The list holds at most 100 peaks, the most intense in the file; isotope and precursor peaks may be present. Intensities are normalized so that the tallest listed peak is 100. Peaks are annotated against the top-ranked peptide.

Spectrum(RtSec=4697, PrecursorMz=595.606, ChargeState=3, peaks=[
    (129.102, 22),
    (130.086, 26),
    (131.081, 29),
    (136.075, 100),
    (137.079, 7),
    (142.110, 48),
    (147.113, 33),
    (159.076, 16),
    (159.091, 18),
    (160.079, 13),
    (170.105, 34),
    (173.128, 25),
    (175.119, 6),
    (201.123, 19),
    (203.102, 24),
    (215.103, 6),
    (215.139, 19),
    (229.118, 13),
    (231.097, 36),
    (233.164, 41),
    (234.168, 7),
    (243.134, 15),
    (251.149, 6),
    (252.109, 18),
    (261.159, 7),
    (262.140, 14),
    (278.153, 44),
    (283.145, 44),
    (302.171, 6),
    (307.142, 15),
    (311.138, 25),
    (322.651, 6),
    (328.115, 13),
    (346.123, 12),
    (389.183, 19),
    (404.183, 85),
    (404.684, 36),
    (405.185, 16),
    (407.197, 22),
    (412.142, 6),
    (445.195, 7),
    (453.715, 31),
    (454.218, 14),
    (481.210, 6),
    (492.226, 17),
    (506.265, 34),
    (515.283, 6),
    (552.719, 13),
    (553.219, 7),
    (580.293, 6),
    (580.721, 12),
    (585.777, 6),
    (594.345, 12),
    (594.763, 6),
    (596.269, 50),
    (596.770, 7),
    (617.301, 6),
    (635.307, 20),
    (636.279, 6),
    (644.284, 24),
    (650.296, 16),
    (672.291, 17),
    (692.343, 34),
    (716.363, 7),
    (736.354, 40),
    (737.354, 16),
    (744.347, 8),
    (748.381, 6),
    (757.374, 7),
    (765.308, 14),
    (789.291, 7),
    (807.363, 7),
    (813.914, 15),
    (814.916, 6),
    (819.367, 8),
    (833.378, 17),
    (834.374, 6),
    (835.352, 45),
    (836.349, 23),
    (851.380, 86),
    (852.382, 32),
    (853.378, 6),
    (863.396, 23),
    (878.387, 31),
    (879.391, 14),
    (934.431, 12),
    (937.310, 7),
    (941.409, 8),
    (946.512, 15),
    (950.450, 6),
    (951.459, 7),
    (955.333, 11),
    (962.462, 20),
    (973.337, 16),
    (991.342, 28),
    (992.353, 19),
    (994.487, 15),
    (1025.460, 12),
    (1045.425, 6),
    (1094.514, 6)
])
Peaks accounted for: 147.113 -> y1, 278.153 -> y2, 407.197 -> y3, 506.265 -> y4, 635.307 -> y5, 736.354 -> y6, 851.380 -> y7, 950.450 -> y8, 819.367 -> y13 2+, 261.159 -> b2, 672.291 -> b5, 835.352 -> b6, 934.431 -> b7, 129.102 -> y1-H2O, 130.086 -> y1-NH3, 389.183 -> y3-H2O, 617.301 -> y5-H2O, 833.378 -> y7-H2O, 233.164 -> a2, 807.363 -> a6, 328.115 -> internal DTE-H2O, 346.123 -> internal DTE, 412.142 -> internal NHC[+57.0215], 445.195 -> internal VDTE, 136.075 -> immonium Y, 137.079 -> immonium Y M+1, 234.168 -> a2 M+1, 737.354 -> y6 M+1, 836.349 -> b6 M+1, 852.382 -> y7 M+1
Sequence: FLNHC[+57.0215]YVDTEVEMK
Chance of being right: 99%
Modified residues: carbamidomethylation on C5 | Chemical formula: C78H117N19O25S2 | Calculated mass: 1783.7909 Da | Backbone bonds with an ion: 11 of 13 | Stretches of unproven order: N3-C5

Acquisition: Source organism: Homo sapiens. The sample: material: peripheral blood mononuclear cell nuclear extract; treatment: none (nuclear proteome); extract: nuclear extract, FASP digest; method: label-free, SAX fractionation; fraction: SAX pH 4. Tandem mass spectra were obtained by HCD.